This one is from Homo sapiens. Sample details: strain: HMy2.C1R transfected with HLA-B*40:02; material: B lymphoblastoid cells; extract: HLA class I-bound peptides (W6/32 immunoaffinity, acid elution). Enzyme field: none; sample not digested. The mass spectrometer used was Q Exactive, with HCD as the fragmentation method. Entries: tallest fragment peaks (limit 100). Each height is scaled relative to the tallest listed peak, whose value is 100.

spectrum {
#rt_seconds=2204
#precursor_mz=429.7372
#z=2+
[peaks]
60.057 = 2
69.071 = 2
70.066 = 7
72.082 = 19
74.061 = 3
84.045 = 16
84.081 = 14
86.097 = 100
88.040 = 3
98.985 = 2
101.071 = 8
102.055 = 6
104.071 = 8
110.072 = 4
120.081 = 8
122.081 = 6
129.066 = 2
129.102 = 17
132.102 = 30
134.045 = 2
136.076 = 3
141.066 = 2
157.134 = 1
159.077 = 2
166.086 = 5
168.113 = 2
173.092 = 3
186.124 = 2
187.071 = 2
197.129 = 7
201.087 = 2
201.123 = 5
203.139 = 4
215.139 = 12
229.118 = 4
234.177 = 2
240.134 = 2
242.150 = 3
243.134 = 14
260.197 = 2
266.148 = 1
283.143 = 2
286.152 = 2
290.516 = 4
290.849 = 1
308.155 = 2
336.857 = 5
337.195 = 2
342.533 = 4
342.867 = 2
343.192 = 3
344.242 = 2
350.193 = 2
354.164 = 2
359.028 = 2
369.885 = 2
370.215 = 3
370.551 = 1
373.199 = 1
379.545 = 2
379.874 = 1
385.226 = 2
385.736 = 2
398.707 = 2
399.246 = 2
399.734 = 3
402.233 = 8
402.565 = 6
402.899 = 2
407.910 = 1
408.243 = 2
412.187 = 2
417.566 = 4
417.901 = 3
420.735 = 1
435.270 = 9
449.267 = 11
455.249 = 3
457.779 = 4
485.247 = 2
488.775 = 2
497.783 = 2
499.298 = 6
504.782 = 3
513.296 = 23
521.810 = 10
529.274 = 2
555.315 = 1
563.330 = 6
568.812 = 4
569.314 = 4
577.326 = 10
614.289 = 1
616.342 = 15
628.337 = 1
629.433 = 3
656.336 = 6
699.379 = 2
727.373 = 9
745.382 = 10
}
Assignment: LEARGEAL, 75%
Fragment ions: 84.045 [Imm-E-H2O]; 86.097 [Imm-L/I]; 102.055 [Imm-E]; 132.102 [y1]; 203.139 [y2]; 215.139 [a2]; 243.134 [b2]; 373.199 [y7 2+]; 420.735 [precursor-H2O 2+]; 616.342 [y6]; 628.337 [a6]; 656.336 [b6]; 699.379 [a7]; 727.373 [b7]; 745.382 [y7]